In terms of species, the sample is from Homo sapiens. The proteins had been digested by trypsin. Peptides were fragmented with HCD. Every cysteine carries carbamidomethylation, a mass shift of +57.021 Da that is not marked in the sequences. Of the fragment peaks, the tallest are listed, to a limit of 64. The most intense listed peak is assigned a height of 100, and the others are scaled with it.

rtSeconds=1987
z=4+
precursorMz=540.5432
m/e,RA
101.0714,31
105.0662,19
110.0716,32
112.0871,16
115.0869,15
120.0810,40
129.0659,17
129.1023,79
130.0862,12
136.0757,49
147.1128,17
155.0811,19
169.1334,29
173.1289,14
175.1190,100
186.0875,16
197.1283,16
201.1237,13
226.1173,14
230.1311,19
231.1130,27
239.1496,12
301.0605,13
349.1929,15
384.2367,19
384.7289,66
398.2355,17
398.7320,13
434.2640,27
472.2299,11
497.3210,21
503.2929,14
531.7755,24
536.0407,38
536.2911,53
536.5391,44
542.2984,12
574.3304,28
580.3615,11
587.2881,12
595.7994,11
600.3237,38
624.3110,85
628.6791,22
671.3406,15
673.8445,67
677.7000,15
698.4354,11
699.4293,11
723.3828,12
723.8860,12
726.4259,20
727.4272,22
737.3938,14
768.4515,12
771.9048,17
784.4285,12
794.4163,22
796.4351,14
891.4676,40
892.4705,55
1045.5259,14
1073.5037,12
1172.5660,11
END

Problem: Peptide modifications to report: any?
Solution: No, nothing to report.

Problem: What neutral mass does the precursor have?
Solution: Mass (neutral) 2158.144 Da, computed as (m/z − 1.00728) × 4.

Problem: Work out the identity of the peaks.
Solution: 101.0714: a1+; 112.0871: immonium R-NH3; 120.0810: immonium F; 169.1334: PV-CO internal; 175.1190: y1+; 186.0875: GQ internal; 197.1283: PV internal; 230.1311: y5+++; 349.1929: b6-NH3++; 398.2355: b7-H2O++; 398.7320: b7-NH3++; 472.2299: b4-NH3+; 531.7755: y8++; 536.0407: precursor-H2O++++; 536.2911: precursor-NH3++++; 536.5391: precursor-NH3++++ M+1; 542.2984: y4-NH3+; 587.2881: y9-NH3++; 595.7994: y9++; 600.3237: b5-NH3+; 624.3110: y10++; 628.6791: y16+++; 671.3406: y5-NH3+; 673.8445: y11++; 677.7000: y17+++; 723.3828: y12++; 723.8860: y12++ M+1; 771.9048: y13++; 784.4285: y6-NH3+

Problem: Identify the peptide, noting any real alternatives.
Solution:
1. QFGRKPVVGQCTIERLDR (99%)